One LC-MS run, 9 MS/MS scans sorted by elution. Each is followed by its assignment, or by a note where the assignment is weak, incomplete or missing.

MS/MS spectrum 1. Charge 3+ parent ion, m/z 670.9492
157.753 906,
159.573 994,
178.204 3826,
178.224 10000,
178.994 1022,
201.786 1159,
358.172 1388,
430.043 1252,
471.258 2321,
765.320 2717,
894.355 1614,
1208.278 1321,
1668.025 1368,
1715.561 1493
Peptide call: DK(gg)ISDSNDQESANC(cam)DAK
Confidence: good, 90%
Marked peaks: y7 = 765.320, y8 = 894.355, b2 = 358.172, b3 = 471.258

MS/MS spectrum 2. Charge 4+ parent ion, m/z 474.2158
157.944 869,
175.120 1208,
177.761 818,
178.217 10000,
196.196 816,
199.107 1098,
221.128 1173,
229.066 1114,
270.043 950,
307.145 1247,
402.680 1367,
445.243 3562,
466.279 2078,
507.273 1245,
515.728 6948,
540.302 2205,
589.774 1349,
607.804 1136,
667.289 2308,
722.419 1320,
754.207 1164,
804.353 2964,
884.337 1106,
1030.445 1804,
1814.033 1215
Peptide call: MNK(gg)QTFPEHC(cam)SLC(cam)K
Confidence: good, 90%
Marked peaks: y2 = 307.145, y5 = 667.289, y6 = 804.353, y6++ = 402.680, y8 = 1030.445, y8++ = 515.728, b2-NH3 = 229.066

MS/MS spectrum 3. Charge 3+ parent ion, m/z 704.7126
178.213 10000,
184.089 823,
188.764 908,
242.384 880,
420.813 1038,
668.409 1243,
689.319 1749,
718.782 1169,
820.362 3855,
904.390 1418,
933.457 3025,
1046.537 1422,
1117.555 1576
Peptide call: LK(gg)LAQQQAALLMQQEER
Confidence: good, 90%
Marked peaks: y5 = 689.319, y6 = 820.362, y7 = 933.457, y8 = 1046.537, y9 = 1117.555, b5 = 668.409

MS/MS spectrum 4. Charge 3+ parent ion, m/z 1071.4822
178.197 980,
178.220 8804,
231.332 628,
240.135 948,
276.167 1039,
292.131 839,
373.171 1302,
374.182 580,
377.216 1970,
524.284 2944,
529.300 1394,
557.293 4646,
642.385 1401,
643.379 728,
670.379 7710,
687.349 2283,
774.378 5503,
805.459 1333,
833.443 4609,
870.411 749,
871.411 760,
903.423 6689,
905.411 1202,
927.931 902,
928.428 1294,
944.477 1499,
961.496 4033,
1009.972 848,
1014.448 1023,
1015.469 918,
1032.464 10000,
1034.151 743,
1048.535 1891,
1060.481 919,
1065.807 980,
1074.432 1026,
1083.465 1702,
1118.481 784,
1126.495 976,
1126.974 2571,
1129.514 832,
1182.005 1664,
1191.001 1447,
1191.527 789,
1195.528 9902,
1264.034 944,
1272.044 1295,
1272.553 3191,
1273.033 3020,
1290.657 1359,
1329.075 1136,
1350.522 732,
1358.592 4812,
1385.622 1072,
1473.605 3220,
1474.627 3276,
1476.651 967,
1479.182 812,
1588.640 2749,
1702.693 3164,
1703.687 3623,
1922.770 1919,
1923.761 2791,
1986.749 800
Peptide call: KEDALLYQSK(gg)GYNDDYYEESYFTTR
Confidence: firm, 99%
Marked peaks: y2 = 276.167, y3 = 377.216, y4 = 524.284, y5 = 687.349, y6 = 774.378, y7 = 903.423, y8 = 1032.464, y9 = 1195.528, y10 = 1358.592, y11 = 1473.605, y12 = 1588.640, y13 = 1702.693, y15 = 1922.770, y19++ = 1272.044, b3 = 373.171, b5 = 557.293, b6 = 670.379, b7 = 833.443, b8 = 961.496, b9 = 1048.535, b10 = 1290.657, b14++ = 870.411, b15++ = 927.931, y8-H2O = 1014.448, y16-NH3++ = 1074.432, y18-NH3++ = 1182.005, b2-H2O = 240.135, b8-NH3 = 944.477, a5 = 529.300, a6 = 642.385, parent-NH3+++ = 1065.807, internal-YQ = 292.131, b15++ M+1 = 928.428, y19++ M+1 = 1272.553, y13 M+1 = 1703.687, y15 M+1 = 1923.761

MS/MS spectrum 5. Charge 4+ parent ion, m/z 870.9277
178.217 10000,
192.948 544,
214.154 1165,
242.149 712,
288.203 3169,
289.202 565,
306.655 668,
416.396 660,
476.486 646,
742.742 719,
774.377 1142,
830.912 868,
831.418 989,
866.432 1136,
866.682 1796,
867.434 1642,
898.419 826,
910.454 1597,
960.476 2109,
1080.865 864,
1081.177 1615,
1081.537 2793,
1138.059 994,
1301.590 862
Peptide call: QLSSEELEQFQK(gg)TGTIVVEGHELHDEDIR
Confidence: tentative, 60%
Marked peaks: y2 = 288.203, y13++ = 774.377, y14++ = 830.912, y17++ = 960.476, y18++ = 1081.537, b2 = 242.149, b8-H2O = 898.419, b11-H2O = 1301.590, a2 = 214.154, parent-H2O++++ = 866.432, parent-NH3++++ = 866.682, y14++ M+1 = 831.418

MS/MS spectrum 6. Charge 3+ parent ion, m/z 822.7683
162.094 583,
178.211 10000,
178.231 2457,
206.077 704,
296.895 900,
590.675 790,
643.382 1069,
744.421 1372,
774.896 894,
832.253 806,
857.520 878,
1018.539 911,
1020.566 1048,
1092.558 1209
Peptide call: (pyro)-QLEVVHTLDGK(gg)EYITPAQISK
Confidence: good, 90%
Marked peaks: y6 = 643.382, y7 = 744.421, y8 = 857.520, y9 = 1020.566, b9 = 1018.539

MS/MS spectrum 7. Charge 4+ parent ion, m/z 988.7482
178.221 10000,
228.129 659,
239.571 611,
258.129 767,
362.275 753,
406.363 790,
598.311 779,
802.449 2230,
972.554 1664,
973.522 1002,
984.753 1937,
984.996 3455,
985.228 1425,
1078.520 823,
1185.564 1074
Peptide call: QMLQGKPLADTM(ox)RPDTLQDYFGQSK(gg)AVGQDTLLR
Confidence: speculative, 25%
Other candidates: QM(ox)LQGKPLADTMRPDTLQDYFGQSK(gg)AVGQDTLLR, speculative, 25%; QM(ox)LQGK(gg)PLADTMRPDTLQDYFGQSKAVGQDTLLR, speculative, 10%
Marked peaks, assuming the first: y7 = 802.449, y9 = 972.554, b19++ = 1078.520

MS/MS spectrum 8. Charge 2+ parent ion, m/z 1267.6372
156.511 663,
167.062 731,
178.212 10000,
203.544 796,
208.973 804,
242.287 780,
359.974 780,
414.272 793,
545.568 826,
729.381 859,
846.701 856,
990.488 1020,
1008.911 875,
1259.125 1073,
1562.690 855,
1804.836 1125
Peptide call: FLK(gg)NIGWGTDQGIGGFGEEPGIK
Confidence: tentative, 60%
Marked peaks: y4 = 414.272, y7 = 729.381, y10 = 990.488, y18 = 1804.836, parent-NH3++ = 1259.125

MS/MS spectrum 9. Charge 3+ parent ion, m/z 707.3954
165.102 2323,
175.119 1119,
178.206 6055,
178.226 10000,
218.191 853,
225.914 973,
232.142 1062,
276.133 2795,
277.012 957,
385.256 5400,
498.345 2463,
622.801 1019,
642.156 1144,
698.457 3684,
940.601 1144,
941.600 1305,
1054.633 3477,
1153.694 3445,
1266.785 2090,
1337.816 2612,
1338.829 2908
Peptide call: FQNYMVALVNK(gg)SLLPLR
Confidence: firm, 99%
Marked peaks: y1 = 175.119, y3 = 385.256, y4 = 498.345, y6 = 698.457, y7 = 940.601, y8 = 1054.633, y9 = 1153.694, y10 = 1266.785, y11 = 1337.816, b2 = 276.133, y7 M+1 = 941.600, y11 M+1 = 1338.829

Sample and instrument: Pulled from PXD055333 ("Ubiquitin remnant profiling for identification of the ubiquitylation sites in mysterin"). The sample was taken from Homo sapiens. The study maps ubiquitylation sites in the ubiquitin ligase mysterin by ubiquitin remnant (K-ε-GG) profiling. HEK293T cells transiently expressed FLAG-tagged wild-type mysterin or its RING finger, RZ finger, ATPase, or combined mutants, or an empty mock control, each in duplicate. Sample details: strain: HEK293T; material: cells; extract: K-ε-GG ubiquitin remnant peptide enrichment. Proteins were digested with trypsin. Acquisition: HCD on Orbitrap Fusion Lumos.